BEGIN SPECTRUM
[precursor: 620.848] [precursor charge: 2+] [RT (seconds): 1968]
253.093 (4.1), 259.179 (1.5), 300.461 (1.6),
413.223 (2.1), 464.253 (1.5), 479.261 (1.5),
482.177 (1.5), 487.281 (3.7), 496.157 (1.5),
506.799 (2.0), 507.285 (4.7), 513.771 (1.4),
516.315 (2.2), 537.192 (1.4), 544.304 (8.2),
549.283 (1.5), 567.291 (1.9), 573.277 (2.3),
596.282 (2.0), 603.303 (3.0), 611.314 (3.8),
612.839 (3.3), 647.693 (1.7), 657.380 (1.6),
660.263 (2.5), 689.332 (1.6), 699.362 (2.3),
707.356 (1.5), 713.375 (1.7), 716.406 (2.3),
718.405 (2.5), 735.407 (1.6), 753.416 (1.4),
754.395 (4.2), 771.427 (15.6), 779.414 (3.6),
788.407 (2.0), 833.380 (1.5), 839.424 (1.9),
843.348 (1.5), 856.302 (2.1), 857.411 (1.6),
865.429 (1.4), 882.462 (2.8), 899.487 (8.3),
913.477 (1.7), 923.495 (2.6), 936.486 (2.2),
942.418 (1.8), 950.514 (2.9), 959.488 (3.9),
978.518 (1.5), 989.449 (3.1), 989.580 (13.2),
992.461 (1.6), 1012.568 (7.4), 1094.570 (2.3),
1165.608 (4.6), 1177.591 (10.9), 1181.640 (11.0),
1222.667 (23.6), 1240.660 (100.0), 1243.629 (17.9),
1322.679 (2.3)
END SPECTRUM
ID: EVLQNLGPKDK
Assignment confidence: 99%
Chemical formula: C54H93N15O18
Calculated monoisotopic mass: 1239.6823 Da
Backbone bonds with an ion: 7 of 10
Measured neutral mass: 1239.681 Da
Peak identities:
  771.427 y7
  899.487 y8
  544.304 y5
  1012.568 y9
  754.395 b7
  487.281 y4
  882.462 y8-NH3
  1094.570 b10
  657.380 y6
  753.416 y7-H2O

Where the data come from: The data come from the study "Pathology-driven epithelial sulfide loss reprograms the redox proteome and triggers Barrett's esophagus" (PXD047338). The specimen is from Homo sapiens. Sample conditions: material: esophageal biopsy. Digested with trypsin. Tandem mass spectra were obtained on timsTOF Pro 2.